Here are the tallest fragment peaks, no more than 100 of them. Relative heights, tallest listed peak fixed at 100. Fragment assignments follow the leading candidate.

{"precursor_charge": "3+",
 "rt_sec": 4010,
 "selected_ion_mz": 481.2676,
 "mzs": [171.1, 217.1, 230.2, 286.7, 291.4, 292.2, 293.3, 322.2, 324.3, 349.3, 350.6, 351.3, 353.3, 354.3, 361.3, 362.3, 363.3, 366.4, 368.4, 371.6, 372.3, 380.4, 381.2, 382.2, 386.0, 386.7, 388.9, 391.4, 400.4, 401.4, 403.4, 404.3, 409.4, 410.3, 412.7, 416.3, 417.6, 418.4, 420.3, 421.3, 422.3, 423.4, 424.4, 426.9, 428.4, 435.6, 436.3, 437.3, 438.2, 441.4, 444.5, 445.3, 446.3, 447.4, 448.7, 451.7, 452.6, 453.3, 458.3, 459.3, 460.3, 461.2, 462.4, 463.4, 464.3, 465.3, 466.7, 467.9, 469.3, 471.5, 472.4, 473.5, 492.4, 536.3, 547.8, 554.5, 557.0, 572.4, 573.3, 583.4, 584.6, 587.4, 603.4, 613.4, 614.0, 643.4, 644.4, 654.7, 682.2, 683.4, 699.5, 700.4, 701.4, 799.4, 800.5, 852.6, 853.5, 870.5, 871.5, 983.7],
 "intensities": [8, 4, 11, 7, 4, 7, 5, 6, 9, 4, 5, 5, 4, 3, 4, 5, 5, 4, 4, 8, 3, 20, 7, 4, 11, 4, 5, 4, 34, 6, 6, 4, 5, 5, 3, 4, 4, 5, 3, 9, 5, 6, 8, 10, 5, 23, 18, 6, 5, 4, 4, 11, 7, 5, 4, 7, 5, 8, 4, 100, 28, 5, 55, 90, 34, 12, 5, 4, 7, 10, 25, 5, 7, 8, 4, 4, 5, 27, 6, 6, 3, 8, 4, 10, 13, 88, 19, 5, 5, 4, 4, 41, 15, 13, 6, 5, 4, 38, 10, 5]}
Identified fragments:
  362.3 y4
  572.4 y6 +IP
  643.4 y7 +A
  322.2 y7++
  371.6 y8++ +V
  613.4 y12++
  217.1 b2 +DT
  587.4 b5 +LEQ
  700.4 b6 +L
  799.4 b7 +V
  400.4 b7++
  870.5 b8 +A
  435.6 b8++
  426.9 b8-H2O++
  230.2 y5++ or b4++
  459.3 y5 or b4
  573.3 y6 iso1
  644.4 y7 iso1
  701.4 b6 iso1
  800.5 b7 iso1
  871.5 b8 iso1
Proposed sequence: DTLEQLVAIPSAGK [0.99]
Mods: none
Calculated monoisotopic mass: 1440.7824 Da
Error: -1.0 ppm
Explained intensity: 42%
Bond coverage: 6 of 13

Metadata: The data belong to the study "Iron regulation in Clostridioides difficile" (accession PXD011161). The origin of the sample is Clostridioides difficile 050-P50-2011. Experimental condition: material: cells (cytoplasmic proteome); genotype: wild type; treatment: low iron; dose: 0.2 µM iron; time: exponential growth phase; medium: Clostridium difficile minimal medium (CDMM). Proteins were digested with trypsin. Spectra from LTQ Orbitrap Elite, fragmentation method CID. MS2 resolution: low (0.5 m/z tolerance).